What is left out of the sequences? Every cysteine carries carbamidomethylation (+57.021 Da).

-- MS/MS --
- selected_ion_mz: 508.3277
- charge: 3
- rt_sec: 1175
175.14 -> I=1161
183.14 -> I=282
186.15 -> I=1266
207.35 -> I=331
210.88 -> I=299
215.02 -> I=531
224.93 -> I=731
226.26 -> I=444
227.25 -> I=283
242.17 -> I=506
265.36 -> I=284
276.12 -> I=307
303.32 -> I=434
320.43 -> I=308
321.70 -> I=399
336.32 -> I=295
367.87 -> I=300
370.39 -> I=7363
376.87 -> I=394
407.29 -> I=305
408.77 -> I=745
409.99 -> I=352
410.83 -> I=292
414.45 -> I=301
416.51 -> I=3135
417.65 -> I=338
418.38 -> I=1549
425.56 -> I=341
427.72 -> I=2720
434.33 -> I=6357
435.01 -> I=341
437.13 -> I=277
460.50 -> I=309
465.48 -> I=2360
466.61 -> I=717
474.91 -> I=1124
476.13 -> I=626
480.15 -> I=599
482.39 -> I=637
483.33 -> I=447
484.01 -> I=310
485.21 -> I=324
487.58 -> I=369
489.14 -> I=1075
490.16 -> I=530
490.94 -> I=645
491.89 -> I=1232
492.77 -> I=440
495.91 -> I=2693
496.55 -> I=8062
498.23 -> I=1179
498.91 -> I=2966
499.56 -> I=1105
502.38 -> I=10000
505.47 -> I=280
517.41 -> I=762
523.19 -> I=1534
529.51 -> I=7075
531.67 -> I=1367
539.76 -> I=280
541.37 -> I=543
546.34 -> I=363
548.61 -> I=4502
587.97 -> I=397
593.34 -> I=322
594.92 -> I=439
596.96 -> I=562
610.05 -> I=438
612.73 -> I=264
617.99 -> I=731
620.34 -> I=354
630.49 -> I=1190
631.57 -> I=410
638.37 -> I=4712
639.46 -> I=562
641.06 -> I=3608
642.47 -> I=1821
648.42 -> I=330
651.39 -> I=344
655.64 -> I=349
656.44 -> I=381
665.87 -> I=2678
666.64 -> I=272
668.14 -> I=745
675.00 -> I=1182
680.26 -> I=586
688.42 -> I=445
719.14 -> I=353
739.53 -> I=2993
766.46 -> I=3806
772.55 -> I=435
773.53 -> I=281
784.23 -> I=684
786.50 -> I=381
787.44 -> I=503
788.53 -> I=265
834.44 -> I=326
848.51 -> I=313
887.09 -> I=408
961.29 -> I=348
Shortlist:
- ELGKIDKPILLKR	0.99
Modified residues: none | Error: +0.4 ppm | Share of listed intensity explained: 49% | Bonds covered: 11 of 12 | Neutral mass: 1521.961 Da
Peak labels: parent-H2O(3+) at 502.38 | y6(2+) at 370.39 | y4 at 529.51 | y7(2+) at 434.33 | y9(2+) at 548.61 | y11(2+) at 641.06 | y3 at 416.51 | y6 at 739.53 | y11(3+) at 427.72 | y12(3+) at 465.48 | y5 at 642.47 | y8(2+) at 491.89 | b12(2+) at 675.00 | b9(2+) at 498.23 | y1 at 175.14 | b9-H2O(2+) at 489.14 | b5 at 541.37 | y2 at 303.32 | b6 at 656.44 | y3 iso1 at 417.65

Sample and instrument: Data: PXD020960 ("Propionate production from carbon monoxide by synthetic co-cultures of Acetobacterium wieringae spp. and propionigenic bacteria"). Species in the dataset: Acetobacterium wieringae and Anaerotignum neopropionicum DSM 3847. Sample conditions: strain: Acetobacterium wieringae strain JM + Anaerotignum neopropionicum DSM 3847; material: cell pellet; treatment: carbon monoxide with 20 mM acetate; medium: basal medium with 1 mM formate, 0.1 g/L yeast extract, 20 mM acetate, CO/N2/CO2 (50:30:20) headspace; time: day 4; extract: SDS lysate, in-gel trypsin digest; fraction: gel slice 2. The digestion used trypsin. These are CID spectra acquired on LTQ Orbitrap. MS2 resolution: low (0.5 m/z tolerance).